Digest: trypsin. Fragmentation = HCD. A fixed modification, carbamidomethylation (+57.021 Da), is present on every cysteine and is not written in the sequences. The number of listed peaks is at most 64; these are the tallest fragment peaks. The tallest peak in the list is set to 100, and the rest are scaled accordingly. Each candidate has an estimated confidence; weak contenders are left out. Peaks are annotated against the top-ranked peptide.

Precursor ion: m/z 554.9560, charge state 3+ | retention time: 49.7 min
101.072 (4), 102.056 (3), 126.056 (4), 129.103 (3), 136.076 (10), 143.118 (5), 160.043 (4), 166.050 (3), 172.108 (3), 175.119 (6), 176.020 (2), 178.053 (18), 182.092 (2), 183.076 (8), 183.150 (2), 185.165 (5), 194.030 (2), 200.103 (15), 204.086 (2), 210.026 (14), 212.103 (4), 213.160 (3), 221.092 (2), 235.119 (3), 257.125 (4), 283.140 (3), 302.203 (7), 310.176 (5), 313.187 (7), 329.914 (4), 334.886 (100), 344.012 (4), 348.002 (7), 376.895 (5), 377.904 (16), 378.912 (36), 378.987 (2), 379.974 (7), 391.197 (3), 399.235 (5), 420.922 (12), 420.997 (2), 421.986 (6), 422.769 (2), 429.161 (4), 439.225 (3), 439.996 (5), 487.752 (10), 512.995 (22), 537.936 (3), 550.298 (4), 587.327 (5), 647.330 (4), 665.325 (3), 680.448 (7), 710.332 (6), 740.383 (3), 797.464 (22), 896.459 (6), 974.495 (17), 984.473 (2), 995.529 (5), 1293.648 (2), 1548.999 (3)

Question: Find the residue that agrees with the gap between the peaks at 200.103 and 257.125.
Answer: Gap 57.022: glycine (G), residue mass 57.021.

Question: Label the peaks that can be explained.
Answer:
- y8, 974.495
- b2, 200.103
- y8(2+), 487.752
- immonium Y, 136.076
- b2-NH3, 183.076
- y2, 310.176
- y11(2+), 647.330
- b3, 257.125
- immonium Q, 101.072
- y6, 740.383
- a2, 172.108
- y1-H2O, 129.103
- immonium E, 102.056
- b2-H2O, 182.092
- y11, 1293.648

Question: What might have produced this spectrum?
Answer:
  AQGIYGVPHSTLEYK, very strong

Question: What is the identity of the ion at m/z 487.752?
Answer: The signal at m/z 487.752 is annotated y8(2+): the last 8 residues (PHSTLEYK), charge 2+.

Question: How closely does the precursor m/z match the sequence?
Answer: The error is +2.9 ppm, given a calculated m/z of 554.9544.

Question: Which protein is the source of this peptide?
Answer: Ligand-dependent nuclear receptor corepressor-like protein (LCORL, Q8N3X6), residues 547 to 561.

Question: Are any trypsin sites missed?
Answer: None were missed.